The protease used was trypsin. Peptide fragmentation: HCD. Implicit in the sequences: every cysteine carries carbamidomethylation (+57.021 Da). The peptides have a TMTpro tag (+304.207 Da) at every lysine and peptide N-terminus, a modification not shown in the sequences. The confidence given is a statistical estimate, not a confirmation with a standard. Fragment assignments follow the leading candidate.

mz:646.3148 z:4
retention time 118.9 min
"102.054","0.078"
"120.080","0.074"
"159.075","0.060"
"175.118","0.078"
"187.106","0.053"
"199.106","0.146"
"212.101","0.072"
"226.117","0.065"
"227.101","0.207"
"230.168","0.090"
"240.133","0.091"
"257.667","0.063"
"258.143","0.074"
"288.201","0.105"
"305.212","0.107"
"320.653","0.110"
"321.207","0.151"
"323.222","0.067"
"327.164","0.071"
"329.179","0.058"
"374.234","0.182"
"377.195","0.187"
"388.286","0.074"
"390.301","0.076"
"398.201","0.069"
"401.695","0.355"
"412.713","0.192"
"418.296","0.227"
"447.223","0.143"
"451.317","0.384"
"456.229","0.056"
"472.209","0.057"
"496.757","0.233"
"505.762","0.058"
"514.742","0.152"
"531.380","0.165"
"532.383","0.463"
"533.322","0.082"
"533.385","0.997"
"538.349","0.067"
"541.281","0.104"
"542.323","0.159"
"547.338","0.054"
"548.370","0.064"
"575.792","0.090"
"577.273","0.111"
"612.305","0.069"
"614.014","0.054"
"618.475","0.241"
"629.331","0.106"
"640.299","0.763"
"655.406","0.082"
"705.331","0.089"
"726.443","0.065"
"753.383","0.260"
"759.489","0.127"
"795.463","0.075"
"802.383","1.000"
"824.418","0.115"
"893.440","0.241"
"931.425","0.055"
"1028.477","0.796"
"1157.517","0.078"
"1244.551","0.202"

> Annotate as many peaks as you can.
y1 +R 175.118, y2 +L 288.201, y4 +CE 577.273, y5 +Q 705.331, y6 +P 802.383, y6++ 401.695, y7 +E 931.425, y8 +P 1028.477, y8++ 514.742, y9 +E 1157.517, y10 +S 1244.551, b1 +S(ph) 472.209, b3 +PA 640.299, b4 +L 753.383, b5 +A 824.418, b3-H3PO4 542.323, b4-H3PO4 655.406, b5-H3PO4 726.443, b6-H2O 893.440, a3 612.305, AS internal 159.075, SV internal 187.106, EP-CO internal 199.106, PQ internal 226.117, EP internal 227.101, ASV-H2O internal 240.133, ASV internal 258.143, ASVA internal 329.179, immonium E 102.054, tag ion 305.212

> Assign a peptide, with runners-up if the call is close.
S(ph)PALASVASAVSEPEPQCELR
Assignment confidence: confident

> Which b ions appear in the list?
b1, b3, b4 and b5.